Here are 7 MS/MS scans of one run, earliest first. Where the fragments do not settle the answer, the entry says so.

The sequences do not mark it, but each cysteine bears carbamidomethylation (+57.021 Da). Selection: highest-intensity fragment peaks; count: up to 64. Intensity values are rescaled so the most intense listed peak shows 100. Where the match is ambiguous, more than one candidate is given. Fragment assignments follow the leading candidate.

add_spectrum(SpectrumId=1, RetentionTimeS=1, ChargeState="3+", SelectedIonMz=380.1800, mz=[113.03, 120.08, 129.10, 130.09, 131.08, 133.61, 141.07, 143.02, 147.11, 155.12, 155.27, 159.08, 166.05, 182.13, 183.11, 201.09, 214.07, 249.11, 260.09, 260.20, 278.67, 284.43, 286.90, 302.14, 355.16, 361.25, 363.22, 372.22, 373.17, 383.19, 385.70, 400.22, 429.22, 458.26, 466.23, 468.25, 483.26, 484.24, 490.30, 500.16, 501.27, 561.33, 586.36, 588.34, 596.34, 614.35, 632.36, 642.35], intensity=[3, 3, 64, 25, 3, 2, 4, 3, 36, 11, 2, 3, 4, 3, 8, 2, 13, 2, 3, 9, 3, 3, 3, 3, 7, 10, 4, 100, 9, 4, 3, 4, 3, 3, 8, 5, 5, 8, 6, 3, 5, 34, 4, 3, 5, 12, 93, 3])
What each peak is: nothing assigned
Assignment: no peptide assigned
Measured neutral mass: 1137.518 Da
Several fragments fit a peptide of similar m/z: KAAETIK [z=2] - 147.11 y1; 260.20 y2; 361.25 y3; 400.22 b4; 501.27 b5; 561.33 y5; 614.35 b6; 632.36 y6

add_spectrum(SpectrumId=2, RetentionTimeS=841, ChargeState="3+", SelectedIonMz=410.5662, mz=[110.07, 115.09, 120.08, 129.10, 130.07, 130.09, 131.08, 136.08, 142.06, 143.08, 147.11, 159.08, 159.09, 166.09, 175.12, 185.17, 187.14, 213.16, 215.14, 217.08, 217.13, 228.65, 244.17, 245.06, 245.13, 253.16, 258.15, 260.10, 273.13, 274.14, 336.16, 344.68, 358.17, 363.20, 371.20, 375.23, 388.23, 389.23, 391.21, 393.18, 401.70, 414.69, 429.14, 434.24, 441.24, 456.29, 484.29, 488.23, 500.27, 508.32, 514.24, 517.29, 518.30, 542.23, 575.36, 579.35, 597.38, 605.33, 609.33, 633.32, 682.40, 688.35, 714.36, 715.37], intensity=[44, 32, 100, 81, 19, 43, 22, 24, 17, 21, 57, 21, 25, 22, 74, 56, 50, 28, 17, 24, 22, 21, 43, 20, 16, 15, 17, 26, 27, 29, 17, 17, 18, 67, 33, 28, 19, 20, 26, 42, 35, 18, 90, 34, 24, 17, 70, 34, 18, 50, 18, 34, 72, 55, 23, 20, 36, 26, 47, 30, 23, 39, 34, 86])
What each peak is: 147.11 y1 +K; 633.32 y5; 371.20 b3 +VRD; 484.29 b4 +I; 597.38 b5 +L; 129.10 y1-H2O; 130.09 y1-NH3; 258.15 y2-NH3; 456.29 a4
Assignment: VRDILTQEQK
Conf.: 0.65
Close rivals: other (prob. 0.35)
Measured neutral mass: 1228.677 Da

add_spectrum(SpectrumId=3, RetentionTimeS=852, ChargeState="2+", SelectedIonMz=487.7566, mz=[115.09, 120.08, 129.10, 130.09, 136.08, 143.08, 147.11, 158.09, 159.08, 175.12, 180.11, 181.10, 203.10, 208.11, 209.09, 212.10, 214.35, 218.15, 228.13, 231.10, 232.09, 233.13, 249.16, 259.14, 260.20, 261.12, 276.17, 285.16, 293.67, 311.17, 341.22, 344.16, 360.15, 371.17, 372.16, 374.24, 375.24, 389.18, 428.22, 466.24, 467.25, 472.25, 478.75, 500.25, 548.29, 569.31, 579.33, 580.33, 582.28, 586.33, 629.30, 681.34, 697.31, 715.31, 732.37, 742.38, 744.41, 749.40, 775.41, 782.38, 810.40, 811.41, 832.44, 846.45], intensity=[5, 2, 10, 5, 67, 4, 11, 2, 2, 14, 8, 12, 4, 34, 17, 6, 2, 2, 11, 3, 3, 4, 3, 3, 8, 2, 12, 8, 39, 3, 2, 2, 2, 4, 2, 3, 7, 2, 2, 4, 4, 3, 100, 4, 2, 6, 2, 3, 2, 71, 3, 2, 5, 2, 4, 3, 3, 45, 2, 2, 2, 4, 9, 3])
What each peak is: 175.12 y1 +R; 276.17 y2 +T; 586.33 y5 +PNV; 293.67 y5²⁺; 749.40 y6 +Y; 846.45 y7 +P; 389.18 b3 +QPY; 158.09 y1-NH3; 259.14 y2-NH3; 472.25 y4-NH3; 569.31 y5-NH3; 285.16 y5-NH3²⁺; 732.37 y6-NH3; 208.11 b2-H2O; 209.09 b2-NH3; 371.17 b3-H2O; 372.16 b3-NH3; 681.34 b6-H2O; 782.38 b7-H2O; 478.75 parent-H2O²⁺; 212.10 internal-PN; 233.13 internal-PY-CO; 261.12 internal-PY; 311.17 internal-PNV; 136.08 Y immonium
Assignment: QPYPNVTR
Conf.: 0.80
Close rivals: other (prob. 0.20)
Measured neutral mass: 973.499 Da

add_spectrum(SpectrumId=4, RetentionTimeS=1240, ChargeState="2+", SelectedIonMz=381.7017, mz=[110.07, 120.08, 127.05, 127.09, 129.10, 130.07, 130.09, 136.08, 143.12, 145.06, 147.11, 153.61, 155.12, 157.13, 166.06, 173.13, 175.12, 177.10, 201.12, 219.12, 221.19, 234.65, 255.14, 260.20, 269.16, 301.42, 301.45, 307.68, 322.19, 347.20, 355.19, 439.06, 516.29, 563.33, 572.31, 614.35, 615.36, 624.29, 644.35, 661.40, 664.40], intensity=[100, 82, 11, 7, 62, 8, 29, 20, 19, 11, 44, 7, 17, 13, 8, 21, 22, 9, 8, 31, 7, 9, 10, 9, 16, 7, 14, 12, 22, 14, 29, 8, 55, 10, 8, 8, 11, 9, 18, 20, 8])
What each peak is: nothing assigned
Assignment: unknown
Measured neutral mass: 761.389 Da

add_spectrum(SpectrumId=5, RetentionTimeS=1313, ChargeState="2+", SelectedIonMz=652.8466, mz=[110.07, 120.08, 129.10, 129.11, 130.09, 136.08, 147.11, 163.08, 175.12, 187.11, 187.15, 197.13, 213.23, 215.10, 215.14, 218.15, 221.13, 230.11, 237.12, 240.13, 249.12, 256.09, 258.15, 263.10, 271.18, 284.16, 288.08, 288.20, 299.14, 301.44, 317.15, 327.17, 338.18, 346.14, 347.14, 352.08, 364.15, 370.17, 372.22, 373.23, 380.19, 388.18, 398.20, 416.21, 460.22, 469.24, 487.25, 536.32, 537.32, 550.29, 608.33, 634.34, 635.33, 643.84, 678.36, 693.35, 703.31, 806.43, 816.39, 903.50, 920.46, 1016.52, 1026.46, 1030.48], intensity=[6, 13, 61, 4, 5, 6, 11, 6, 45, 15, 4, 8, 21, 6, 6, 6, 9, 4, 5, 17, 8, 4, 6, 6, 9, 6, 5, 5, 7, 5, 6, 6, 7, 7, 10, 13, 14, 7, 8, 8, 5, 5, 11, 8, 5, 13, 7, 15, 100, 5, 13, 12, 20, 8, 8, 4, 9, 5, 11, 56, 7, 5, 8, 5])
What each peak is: 147.11 y1 +K; 218.15 y2 +A; 693.35 y6; 806.43 y7 +L; 903.50 y8 +P; 129.10 y1-H2O; 130.09 y1-NH3; 338.18 y6-H2O²⁺; 256.09 b3-H2O; 643.84 parent-H2O²⁺; 120.08 F immonium
Assignment: GSEKPLEQAFAK
Conf.: 0.85
Close rivals: other (prob. 0.15)
Precursor error: +1.1 ppm
Measured neutral mass: 1303.679 Da

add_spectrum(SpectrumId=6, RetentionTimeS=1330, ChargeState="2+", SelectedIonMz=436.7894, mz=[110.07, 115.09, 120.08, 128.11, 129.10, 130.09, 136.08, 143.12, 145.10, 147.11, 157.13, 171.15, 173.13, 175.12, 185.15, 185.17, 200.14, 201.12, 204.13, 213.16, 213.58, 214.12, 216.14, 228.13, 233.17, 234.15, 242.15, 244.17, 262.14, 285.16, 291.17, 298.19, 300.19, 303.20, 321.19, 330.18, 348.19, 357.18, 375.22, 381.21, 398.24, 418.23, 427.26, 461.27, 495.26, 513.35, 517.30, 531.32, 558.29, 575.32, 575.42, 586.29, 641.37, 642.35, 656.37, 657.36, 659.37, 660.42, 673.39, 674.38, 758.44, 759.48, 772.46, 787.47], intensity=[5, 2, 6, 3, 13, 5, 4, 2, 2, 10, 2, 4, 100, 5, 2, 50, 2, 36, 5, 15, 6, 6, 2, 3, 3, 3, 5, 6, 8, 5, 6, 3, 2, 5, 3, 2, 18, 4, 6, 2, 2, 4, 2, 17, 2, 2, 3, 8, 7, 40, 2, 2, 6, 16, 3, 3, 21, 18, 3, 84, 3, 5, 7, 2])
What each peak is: 147.11 y1 +K; 244.17 y2 +P; 513.35 y4 +LR; 660.42 y5 +F; 759.48 y6 +V; 213.16 b2 +IV; 129.10 y1-H2O; 130.09 y1-NH3; 185.17 a2; 120.08 F immonium
Assignment: IVFLRPK
Conf.: 0.65
Close rivals: VLFRLPK (prob. 0.05); other (prob. 0.30)
More than one peptide fits the precursor and some of the fragments.
Measured neutral mass: 871.564 Da

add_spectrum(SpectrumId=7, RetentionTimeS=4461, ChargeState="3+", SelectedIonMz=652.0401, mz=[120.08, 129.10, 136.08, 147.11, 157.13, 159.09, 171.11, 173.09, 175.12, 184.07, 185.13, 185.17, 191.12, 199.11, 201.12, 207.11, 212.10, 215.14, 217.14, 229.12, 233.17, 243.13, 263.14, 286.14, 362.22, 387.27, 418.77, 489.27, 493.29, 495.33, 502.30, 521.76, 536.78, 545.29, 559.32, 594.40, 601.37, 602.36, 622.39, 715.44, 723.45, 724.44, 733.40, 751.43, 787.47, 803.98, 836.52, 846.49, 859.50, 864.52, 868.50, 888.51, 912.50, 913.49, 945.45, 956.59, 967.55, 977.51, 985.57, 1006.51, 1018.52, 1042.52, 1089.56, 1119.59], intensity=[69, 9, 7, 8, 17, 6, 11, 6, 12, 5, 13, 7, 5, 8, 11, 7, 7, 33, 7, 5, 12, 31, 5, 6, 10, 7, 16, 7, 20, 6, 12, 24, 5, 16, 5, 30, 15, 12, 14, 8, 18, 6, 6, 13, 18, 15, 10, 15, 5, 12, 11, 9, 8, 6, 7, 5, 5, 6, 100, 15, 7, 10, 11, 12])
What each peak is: nothing assigned
Assignment: no peptide assigned
Measured neutral mass: 1953.098 Da

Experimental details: Sample origin: Danio rerio. Label-free proteomics of the zebrafish gastrointestinal tract to identify proteins underlying sexual dimorphism in digestion, absorption and drug metabolism. Sample details: material: gastrointestinal tract. The enzyme used for digestion was trypsin. Mass spectrometer Q Exactive HF, fragmentation HCD.